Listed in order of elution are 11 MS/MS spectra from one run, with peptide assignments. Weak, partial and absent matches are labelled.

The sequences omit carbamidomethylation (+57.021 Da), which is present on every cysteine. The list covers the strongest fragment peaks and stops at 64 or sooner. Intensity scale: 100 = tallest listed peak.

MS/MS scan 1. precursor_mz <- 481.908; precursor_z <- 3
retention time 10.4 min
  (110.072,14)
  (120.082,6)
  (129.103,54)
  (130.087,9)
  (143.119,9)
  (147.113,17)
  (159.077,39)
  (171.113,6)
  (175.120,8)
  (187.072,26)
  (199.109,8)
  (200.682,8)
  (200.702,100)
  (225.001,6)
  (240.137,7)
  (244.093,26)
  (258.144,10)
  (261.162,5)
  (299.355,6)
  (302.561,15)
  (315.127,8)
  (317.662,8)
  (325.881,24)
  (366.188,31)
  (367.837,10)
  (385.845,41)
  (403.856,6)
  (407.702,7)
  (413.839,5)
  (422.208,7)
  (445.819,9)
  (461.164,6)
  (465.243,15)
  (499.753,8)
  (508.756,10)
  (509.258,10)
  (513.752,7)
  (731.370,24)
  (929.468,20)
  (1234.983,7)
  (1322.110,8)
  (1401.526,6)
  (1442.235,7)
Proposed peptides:
  DAGALSPTPHQHGR - 0.98
Modified residues: none
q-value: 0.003
Protein's organism: Tenebrio molitor
Precursor neutral mass: 1442.702 Da
Order taken from the database: D1-A2, P7-T8, H10-G13
Annotated peaks:
a2 159.077
y6^2 366.188
b3 244.093
b2 187.072
y6 731.370
y8 929.468
y8^2 465.243
immonium H 110.072
y9^2 isotope 509.258
y9^2 508.756
b4 315.127
y1 175.120
y9-18^2 499.753
y5^2 317.662
y7-18^2 407.702

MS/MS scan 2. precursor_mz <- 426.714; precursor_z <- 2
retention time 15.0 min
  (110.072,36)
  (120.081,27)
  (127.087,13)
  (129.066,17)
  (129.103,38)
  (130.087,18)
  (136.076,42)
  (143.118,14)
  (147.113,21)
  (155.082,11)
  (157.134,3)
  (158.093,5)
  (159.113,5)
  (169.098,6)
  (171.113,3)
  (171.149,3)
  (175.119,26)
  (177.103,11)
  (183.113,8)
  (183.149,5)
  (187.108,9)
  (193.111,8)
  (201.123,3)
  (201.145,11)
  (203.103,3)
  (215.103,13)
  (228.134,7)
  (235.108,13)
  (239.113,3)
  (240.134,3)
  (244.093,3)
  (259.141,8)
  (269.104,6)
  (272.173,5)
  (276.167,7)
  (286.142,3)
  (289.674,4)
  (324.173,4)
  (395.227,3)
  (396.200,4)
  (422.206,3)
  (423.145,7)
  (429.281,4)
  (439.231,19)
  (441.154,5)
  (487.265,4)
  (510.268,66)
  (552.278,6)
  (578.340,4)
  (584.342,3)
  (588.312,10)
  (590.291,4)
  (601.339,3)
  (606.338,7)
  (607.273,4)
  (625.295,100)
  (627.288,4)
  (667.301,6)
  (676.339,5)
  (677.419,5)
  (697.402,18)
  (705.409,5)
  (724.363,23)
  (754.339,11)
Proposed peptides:
  GAVDAYTR - 0.95
Modified residues: none
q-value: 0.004
Protein's organism: Tenebrio molitor
Precursor neutral mass: 851.413 Da
Order taken from the database: G1-A2
Annotated peaks:
y5 625.295
y4 510.268
immonium Y 136.076
y1 175.119
y6 724.363
y3 439.231
b2 129.066
int. AV-28 143.118
int. AY 235.108
int. VD 215.103
int. VD-28 187.108
y2-17 259.141
y2 276.167
b3 228.134
y1-17 158.093
int. AVD 286.142
int. AV 171.113
y3-17 422.206

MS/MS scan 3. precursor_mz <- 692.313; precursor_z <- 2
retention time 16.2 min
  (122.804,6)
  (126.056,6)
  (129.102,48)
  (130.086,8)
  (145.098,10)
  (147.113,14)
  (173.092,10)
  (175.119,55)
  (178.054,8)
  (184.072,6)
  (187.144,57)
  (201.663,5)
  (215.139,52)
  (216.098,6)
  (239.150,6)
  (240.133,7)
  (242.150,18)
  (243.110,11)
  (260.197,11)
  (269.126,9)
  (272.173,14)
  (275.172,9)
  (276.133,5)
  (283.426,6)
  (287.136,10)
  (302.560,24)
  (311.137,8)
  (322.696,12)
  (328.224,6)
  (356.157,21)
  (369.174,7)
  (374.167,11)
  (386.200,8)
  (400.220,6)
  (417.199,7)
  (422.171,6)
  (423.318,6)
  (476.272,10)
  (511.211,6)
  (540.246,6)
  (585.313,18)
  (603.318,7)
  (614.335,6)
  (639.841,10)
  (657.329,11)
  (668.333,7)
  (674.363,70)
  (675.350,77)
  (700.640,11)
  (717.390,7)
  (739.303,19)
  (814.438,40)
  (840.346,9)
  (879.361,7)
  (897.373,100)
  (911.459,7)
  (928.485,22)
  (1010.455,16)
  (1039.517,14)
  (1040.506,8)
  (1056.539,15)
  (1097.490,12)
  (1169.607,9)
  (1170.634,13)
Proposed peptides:
  ATNSIGTSETSCR - 0.98
Modified residues: only the fixed ones
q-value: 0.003
Protein's organism: Tenebrio molitor
Precursor neutral mass: 1382.611 Da
Order taken from the database: A1-T2, S8-C12
Annotated peaks:
y8 897.373
y1 175.119
b4-18 356.157
y6 739.303
y9 1010.455
y10 1097.490
b4 374.167
b2 173.092
b3 287.136
a2 145.098
b3-18 269.126
y7 840.346
y8-18 879.361
y10-18^2 540.246

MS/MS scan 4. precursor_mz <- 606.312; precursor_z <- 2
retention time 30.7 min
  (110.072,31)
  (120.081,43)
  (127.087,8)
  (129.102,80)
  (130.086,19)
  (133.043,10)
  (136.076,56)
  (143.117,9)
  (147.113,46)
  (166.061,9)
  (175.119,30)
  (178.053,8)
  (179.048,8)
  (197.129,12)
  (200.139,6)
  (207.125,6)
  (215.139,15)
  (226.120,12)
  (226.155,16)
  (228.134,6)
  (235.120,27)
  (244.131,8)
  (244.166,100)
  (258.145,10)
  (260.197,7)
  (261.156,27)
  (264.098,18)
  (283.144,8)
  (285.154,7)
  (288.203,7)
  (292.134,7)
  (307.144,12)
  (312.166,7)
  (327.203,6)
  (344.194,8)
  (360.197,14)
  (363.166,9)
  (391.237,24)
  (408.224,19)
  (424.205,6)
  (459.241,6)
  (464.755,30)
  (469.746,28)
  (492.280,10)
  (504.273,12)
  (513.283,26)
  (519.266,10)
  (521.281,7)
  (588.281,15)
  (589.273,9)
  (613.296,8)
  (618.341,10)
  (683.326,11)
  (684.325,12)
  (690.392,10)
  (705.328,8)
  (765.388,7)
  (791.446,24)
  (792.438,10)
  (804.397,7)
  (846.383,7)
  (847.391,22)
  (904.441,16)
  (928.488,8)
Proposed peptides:
  ADPHGNLVFNK - 0.98
Modified residues: none
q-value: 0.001
Protein's organism: Tenebrio molitor
Precursor neutral mass: 1210.609 Da
Order taken from the database: A1-D2, G5-L7
Annotated peaks:
y1-18 129.102
y1 147.113
immonium F 120.081
immonium H 110.072
y8^2 464.755
y2 261.156
y9^2 513.283
y7 791.446
y1-17 130.086
y3 408.224
int. PHGNL 519.266
b7 705.328
y8 928.488
y2-17 244.131
b8 804.397
int. GNL 285.154
int. NLV 327.203

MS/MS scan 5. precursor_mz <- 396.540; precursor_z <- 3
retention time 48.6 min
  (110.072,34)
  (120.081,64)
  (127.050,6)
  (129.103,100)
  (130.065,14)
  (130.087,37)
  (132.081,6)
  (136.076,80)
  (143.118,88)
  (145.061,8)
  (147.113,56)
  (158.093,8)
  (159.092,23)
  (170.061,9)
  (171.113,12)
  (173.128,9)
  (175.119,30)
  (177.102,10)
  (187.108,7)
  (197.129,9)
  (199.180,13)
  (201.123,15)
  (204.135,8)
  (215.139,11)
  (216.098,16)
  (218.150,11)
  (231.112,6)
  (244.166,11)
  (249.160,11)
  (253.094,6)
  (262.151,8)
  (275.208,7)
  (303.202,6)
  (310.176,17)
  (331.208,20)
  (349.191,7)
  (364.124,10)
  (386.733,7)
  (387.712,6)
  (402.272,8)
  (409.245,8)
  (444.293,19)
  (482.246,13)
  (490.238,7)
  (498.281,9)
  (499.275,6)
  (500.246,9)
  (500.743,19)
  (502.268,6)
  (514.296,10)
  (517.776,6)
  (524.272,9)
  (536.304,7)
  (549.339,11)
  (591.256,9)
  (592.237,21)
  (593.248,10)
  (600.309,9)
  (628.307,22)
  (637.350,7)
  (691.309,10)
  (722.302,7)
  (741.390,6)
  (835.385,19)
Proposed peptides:
  GLQDHIDVYK - 0.98
Modified residues: none
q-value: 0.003
Protein's organism: Tenebrio molitor
Precursor neutral mass: 1186.598 Da
Order taken from the database: G1-L2, Q3-D4
Annotated peaks:
y1-18 129.103
a2 143.118
immonium Y 136.076
y1 147.113
y1-17 130.087
immonium H 110.072
y8-17^2 500.743
y2 310.176
b2 171.113
y4 524.272
y8-18^2 500.246
y3 409.245
y5 637.350
y6^2 387.712

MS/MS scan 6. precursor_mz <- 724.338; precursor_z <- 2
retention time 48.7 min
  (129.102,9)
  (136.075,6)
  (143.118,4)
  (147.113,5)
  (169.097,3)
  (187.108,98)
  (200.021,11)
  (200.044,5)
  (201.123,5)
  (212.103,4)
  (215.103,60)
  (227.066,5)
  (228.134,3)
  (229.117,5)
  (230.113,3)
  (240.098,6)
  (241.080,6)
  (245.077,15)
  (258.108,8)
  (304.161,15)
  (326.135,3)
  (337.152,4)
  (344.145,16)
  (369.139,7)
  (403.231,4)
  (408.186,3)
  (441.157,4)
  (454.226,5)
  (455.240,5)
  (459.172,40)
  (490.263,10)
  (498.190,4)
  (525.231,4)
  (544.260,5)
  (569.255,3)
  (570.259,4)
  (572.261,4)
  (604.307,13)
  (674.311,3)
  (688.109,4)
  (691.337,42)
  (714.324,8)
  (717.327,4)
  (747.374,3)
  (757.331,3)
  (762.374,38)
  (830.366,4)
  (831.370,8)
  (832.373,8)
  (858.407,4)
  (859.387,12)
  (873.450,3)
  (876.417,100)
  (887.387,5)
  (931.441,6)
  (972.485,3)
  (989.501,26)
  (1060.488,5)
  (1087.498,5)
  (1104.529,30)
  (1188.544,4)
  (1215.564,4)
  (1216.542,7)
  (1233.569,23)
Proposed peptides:
  DVEDINASNSVRE - 0.99
Modified residues: none
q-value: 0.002
Precursor neutral mass: 1446.661 Da
Order taken from the database: D1-V2, R12-E13
Annotated peaks:
y8 876.417
a2 187.108
b2 215.103
y6 691.337
b4 459.172
y7 762.374
y10 1104.529
y9 989.501
y11 1233.569
b3 344.145
int. ED 245.077
y2 304.161
y5 604.307
y8-17 859.387
y4 490.263
y11-17 1216.542
int. ED-18 227.066
y10-17 1087.498
y10-17^2 544.260
int. VE-28 201.123
int. VE 229.117
y11-18 1215.564
b4-18 441.157
b5 572.261
y3 403.231
y8-18 858.407
b7 757.331
y6-17 674.311
int. IN 228.134
b3-18 326.135

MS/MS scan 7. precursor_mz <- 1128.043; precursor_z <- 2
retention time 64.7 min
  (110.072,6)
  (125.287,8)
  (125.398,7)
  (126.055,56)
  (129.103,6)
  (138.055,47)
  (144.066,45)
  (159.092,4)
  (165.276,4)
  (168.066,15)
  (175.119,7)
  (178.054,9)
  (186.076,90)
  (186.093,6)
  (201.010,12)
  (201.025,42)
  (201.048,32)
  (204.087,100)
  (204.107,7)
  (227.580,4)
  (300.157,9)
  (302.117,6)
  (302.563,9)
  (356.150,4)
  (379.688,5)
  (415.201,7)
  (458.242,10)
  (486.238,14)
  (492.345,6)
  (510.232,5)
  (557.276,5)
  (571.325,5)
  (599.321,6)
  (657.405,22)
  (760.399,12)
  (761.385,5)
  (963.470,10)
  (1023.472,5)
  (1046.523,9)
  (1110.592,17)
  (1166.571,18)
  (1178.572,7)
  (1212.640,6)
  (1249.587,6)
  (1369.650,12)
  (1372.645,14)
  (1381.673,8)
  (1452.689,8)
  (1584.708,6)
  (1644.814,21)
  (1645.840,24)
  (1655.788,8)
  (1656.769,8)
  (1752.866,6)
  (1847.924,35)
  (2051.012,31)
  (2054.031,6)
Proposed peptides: no peptide assigned
Precursor neutral mass: 2254.071 Da

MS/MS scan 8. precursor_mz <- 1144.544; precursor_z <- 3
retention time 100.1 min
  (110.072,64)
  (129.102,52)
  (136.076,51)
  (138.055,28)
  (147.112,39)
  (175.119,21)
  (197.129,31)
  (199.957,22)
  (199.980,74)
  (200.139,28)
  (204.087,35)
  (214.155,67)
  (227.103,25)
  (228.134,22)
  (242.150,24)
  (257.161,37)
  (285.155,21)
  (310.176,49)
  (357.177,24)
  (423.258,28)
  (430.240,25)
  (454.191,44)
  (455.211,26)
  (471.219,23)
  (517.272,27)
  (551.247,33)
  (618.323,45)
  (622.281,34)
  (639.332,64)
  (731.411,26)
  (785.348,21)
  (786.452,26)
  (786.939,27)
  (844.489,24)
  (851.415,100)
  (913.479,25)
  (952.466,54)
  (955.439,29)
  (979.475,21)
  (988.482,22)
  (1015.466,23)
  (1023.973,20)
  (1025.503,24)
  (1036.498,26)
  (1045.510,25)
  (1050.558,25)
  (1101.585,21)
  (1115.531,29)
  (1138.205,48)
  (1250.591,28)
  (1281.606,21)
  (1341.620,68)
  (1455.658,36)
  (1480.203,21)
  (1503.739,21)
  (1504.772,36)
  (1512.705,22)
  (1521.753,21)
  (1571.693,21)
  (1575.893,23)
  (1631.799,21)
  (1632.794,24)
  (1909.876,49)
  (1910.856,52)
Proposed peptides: none found
Precursor neutral mass: 3430.610 Da

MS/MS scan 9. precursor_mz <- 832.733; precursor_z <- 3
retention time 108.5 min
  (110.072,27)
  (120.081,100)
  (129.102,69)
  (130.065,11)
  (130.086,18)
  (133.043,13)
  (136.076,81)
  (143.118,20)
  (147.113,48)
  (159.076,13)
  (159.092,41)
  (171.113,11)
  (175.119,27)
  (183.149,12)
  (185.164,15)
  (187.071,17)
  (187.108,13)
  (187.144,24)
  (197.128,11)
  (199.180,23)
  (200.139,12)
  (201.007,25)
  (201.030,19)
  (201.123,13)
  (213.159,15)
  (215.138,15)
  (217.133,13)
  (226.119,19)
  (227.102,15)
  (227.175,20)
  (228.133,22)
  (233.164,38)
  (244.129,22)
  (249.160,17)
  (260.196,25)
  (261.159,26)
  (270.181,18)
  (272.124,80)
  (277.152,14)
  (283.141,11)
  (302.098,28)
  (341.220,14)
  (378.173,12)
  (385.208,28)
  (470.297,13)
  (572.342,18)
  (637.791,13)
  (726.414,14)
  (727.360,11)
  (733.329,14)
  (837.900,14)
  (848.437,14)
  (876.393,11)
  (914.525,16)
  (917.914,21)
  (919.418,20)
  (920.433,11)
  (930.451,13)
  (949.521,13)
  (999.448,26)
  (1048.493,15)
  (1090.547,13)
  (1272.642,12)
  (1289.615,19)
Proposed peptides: no peptide assigned
Precursor neutral mass: 2495.177 Da

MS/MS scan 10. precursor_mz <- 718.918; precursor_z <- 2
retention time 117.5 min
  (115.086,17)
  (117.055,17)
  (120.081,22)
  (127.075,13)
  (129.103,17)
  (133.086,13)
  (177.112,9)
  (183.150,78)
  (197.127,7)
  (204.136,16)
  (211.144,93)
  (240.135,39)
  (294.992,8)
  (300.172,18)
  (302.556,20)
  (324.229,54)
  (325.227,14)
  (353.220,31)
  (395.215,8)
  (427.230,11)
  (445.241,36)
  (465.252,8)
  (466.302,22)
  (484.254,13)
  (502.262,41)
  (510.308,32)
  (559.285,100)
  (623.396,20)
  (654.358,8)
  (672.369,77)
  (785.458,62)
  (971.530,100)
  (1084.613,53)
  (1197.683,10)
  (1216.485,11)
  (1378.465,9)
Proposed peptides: unidentified
Precursor neutral mass: 1435.821 Da

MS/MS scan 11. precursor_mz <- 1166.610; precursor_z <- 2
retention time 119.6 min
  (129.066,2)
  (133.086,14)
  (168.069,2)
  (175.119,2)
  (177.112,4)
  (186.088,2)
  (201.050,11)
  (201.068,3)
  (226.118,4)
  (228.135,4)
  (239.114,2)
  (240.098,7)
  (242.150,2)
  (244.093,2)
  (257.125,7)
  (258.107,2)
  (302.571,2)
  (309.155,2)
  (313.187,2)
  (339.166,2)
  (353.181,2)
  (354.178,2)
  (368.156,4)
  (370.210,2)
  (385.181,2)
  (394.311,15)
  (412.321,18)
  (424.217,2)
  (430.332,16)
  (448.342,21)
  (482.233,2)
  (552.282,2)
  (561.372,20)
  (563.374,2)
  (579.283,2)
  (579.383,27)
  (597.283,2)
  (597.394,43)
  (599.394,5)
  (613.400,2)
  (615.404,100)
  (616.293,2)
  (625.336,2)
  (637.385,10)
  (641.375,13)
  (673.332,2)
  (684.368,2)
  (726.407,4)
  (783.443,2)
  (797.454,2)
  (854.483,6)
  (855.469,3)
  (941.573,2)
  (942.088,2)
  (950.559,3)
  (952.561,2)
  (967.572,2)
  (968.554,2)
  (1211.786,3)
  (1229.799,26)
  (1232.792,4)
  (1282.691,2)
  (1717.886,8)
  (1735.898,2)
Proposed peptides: not identified
Precursor neutral mass: 2331.205 Da

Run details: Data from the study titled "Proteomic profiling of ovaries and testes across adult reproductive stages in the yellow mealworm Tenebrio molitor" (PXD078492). The sample was prepared from Tenebrio molitor. The sample: material: ovary; time: 1 days post-eclosion. The protease here was trypsin. Run on Q Exactive HF, fragmented with HCD.